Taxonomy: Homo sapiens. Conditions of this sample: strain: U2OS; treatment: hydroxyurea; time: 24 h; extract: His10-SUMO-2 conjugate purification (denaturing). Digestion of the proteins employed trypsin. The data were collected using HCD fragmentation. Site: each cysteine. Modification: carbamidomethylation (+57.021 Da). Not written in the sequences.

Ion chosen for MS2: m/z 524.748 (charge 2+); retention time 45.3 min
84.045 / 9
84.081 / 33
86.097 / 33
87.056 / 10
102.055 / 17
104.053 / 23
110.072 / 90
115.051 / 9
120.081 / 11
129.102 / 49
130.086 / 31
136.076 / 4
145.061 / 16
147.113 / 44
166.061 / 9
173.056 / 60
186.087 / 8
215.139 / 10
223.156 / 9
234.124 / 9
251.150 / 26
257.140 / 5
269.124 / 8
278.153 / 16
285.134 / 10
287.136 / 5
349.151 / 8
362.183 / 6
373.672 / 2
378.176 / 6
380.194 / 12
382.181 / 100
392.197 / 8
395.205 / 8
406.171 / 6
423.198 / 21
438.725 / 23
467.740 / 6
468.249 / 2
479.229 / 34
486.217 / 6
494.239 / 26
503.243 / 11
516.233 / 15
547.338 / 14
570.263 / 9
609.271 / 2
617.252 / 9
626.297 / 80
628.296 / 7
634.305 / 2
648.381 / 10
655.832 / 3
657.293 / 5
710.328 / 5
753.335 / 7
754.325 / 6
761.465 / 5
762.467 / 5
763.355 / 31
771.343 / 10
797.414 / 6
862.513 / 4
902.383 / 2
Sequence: (+43.01)-ELHFSNMK (high)
Modifications: carbamylation on the N-terminus
Elemental formula: C45H69N13O14S
Explained intensity: 80%
Bond coverage: 7 of 7
Protein match: Pleckstrin homology-like domain family A member 1 (PHLDA1, Q8WV24)
Residues: 231-238
Organism: Homo sapiens
Precursor neutral mass: 1047.481 Da
Order not shown by the fragments: none
Fragment annotation:
382.181,y6²⁺
110.072,imm. H
626.297,y5
173.056,b1
129.102,y1-H2O
147.113,y1
479.229,y4
86.097,imm. L/I
84.081,imm. K-NH3
763.355,y6
130.086,y1-NH3
251.150,int LH
104.053,imm. M
438.725,y7²⁺
423.198,b3
102.055,imm. E
145.061,a1
278.153,y2
516.233,prec-NH3²⁺
120.081,imm. F
285.134,int HF
771.343,b6
87.056,imm. N
570.263,b4
84.045,imm. E-H2O
223.156,int LH-CO
349.151,int FSN
392.197,y3
395.205,a3
753.335,b6-H2O
657.293,b5
257.140,int HF-CO
609.271,y5-NH3
902.383,b7
373.672,y6-NH3²⁺